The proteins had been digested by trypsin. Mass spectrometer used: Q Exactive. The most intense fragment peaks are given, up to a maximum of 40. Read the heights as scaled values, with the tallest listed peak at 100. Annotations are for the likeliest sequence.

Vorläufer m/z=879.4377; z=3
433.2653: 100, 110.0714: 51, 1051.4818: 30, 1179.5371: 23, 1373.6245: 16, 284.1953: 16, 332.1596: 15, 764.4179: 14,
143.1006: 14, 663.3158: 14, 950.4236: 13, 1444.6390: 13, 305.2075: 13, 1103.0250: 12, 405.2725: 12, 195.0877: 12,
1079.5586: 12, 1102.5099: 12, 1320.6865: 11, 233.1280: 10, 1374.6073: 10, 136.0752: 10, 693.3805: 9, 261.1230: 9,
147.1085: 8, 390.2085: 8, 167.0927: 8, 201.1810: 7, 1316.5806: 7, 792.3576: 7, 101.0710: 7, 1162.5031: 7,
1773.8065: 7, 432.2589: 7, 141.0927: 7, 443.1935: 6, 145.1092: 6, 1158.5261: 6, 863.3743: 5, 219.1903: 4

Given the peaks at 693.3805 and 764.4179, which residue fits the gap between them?
The two peaks differ by 71.0374; this matches alanine (A), residue mass 71.0371.

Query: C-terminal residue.
The residue is arginine (R).

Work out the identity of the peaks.
390.2085 is y4 | 663.3158 is y6 +SW | 332.1596 is y6²⁺ | 792.3576 is y7 +E | 950.4236 is y9 +SA | 1051.4818 is y10 +T | 1179.5371 is y11 +Q | 1316.5806 is y12 +H | 1373.6245 is y13 +G | 1444.6390 is y14 +A | 1773.8065 is y17 +SEL | 1102.5099 is y21²⁺ | 433.2653 is b1 +[iTRAQ8plex]-Q | 693.3805 is b3 +PY | 764.4179 is b4 +A | 1079.5586 is b7 +VSE | 1320.6865 is b10 +LAG | 1162.5031 is y11-NH3 | 405.2725 is a1 | 167.0927 is int GH-CO | 195.0877 is int GH | 233.1280 is int PY-CO | 261.1230 is int PY | 101.0710 is immonium Q | 110.0714 is immonium H | 136.0752 is immonium Y | 305.2075 is tag ion

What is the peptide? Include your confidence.
[iTRAQ8plex]-QPYAVSELAGHQTSAESWGTGR (99%)